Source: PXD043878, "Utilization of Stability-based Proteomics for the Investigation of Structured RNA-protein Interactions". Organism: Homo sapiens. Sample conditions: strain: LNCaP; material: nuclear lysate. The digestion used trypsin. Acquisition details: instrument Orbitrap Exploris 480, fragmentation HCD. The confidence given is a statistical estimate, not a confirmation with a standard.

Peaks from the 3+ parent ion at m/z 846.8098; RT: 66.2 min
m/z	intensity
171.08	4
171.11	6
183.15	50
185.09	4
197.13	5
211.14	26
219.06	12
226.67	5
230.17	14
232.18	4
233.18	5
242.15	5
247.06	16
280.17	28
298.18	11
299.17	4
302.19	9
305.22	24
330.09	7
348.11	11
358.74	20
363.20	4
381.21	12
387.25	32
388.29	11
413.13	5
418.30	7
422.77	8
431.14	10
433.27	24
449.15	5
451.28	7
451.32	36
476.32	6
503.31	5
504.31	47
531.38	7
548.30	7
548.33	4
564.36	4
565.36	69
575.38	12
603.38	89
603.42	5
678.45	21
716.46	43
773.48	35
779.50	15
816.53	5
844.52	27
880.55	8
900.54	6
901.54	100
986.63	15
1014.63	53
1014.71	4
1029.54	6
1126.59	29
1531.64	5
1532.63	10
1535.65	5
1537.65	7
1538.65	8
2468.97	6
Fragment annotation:
y1	451.32
y2	565.36
y3	678.45
y4	779.50
y5	880.55
y6	1029.54
y7	1126.59
b1	433.27
b2	504.31
b3	603.38
b4	716.46
b5	773.48
b6	844.52
b7	901.54
b8	1014.63
y2-NH3	548.33
a2	476.32
a3	575.38
a6	816.53
a8	986.63
int(AV)	171.11
int(LP-CO)	183.15
int(LP)	211.14
int(PC[+45.9877]-CO)	219.06
int(LGA)	242.15
int(PC[+45.9877])	247.06
int(PIS-H2O)	280.17
int(PIS)	298.18
int(LGAG)	299.17
int(TPC[+45.9877]-H2O)	330.09
int(TPC[+45.9877])	348.11
int(TPC[+45.9877]T)	449.15
tag ion	305.22
Rank 1: [+304.2071]-QAVLGAGLPISTPC[+45.9877]TTINK[+304.2071] 99%
Calculated monoisotopic mass: 2537.4206 Da
Matched intensity: 78%
Cleavages seen: 15 of 18
Order not fixed by the main ion series: P9-T12